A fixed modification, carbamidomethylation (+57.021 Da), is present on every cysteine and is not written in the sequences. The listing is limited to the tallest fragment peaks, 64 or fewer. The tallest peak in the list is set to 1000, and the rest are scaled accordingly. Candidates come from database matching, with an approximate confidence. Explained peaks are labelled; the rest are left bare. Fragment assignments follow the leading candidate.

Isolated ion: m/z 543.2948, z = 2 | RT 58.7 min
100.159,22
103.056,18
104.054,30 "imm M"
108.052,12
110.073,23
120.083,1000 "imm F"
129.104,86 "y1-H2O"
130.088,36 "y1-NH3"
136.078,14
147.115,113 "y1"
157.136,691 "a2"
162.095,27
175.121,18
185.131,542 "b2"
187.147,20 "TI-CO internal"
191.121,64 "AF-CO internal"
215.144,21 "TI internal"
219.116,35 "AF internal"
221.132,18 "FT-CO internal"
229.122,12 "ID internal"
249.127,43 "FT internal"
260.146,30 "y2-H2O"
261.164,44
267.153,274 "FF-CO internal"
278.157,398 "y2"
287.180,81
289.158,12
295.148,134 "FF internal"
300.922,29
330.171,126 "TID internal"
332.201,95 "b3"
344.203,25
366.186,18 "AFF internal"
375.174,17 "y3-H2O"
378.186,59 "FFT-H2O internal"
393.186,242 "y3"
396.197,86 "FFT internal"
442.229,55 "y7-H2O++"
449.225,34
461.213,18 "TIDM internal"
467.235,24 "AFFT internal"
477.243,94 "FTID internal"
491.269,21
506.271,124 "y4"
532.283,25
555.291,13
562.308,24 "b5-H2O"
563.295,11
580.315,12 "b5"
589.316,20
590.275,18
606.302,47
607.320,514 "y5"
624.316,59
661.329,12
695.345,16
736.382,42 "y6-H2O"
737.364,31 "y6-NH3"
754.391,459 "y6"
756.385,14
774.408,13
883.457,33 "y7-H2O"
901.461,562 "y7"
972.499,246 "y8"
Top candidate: LAFFTIDMK [0.99]
Modified residues: none
Precursor error: +11.4 ppm
Explained intensity: 91%
Bonds covered: 8 of 8
Measured neutral mass: 1084.575 Da
Order not fixed by the main ion series: none

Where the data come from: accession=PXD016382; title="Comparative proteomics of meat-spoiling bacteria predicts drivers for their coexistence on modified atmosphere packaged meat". Recorded for this sample: material: bacterial cells; medium: meat simulation medium; time: exponential growth phase. Protein cleavage by trypsin. Instrument: Q Exactive HF-X (fragmentation by HCD).